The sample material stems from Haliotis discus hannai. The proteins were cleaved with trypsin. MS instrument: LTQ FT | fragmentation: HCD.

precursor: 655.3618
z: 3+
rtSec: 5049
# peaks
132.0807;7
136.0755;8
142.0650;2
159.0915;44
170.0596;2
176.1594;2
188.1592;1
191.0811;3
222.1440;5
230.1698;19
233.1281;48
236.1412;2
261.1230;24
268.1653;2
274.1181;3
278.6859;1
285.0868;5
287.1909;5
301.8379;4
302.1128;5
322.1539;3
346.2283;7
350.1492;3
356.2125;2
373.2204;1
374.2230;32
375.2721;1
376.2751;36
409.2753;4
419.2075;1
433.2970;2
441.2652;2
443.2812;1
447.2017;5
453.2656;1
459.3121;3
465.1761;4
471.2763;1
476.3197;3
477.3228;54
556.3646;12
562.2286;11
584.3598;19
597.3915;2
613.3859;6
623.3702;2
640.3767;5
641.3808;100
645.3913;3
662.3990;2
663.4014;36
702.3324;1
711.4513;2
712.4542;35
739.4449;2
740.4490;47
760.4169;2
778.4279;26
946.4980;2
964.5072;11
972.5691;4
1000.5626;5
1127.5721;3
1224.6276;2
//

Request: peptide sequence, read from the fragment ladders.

The precursor ion (m/z 655.3618, charge 3+) has a neutral mass of 1963.064 Da.

From the C-terminus, the y series, with water plus one proton (19.018) as its origin:
y1 376.2751: +357.2573 = K(+229.16)
y2 477.3228: +101.0477 = T
y3 663.4014: +186.0786 = W
y4 778.4279: +115.0265 = D
y5 964.5072: +186.0793 = W
y6 1127.5721: +163.0649 = Y
y7 1224.6276: +97.0555 = P
From the final y ion to the full peptide (MH+): 739.44 = unidentified residues

Start at 1.007 (a proton) and follow the b series from the N-terminus:
b1 287.1909: +286.1836 = G with the terminal +229.16
b2 374.2230: +87.0321 = S
b3 471.2763: +97.0533 = P
b4 584.3598: +113.0835 = L/I
b5 641.3808: +57.0210 = G
b6 740.4490: +99.0682 = V
b8 1000.5626: +260.1136 = a gap, perhaps L/I + M(+15.99), or P + Y

Result: [+229.1629]-GSPIGVPYWDWTK[+229.1629], 1963.061 Da (calculated). The mass differences alone cannot distinguish L from I.

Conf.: 99%
Fragment matches: 641.3808 -> b5, 477.3228 -> y2, 233.1281 -> int. PY-CO, 740.4490 -> b6, 159.0915 -> Imm-W, 663.4014 -> y3, 376.2751 -> y1, 712.4542 -> a6, 374.2230 -> b2, 778.4279 -> y4, 261.1230 -> int. PY, 584.3598 -> b4, 230.1698 -> intact tag, 556.3646 -> a4, 562.2286 -> int. PYWD, 964.5072 -> y5, 136.0755 -> Imm-Y, 346.2283 -> a2, 613.3859 -> a5, 447.2017 -> int. PYW, 1000.5626 -> b8, 302.1128 -> int. WD, 287.1909 -> b1, 972.5691 -> a8, 465.1761 -> int. YWD, 350.1492 -> int. YW, 459.3121 -> y2-H2O, 322.1539 -> int. YW-CO, 1127.5721 -> y6, 645.3913 -> y3-H2O, 274.1181 -> int. WD-CO, 1224.6276 -> y7, 760.4169 -> y4-H2O, 356.2125 -> b2-H2O, 623.3702 -> b5-H2O, 268.1653 -> int. PIG, 946.4980 -> y5-H2O, 443.2812 -> a3, 471.2763 -> b3, 453.2656 -> b3-H2O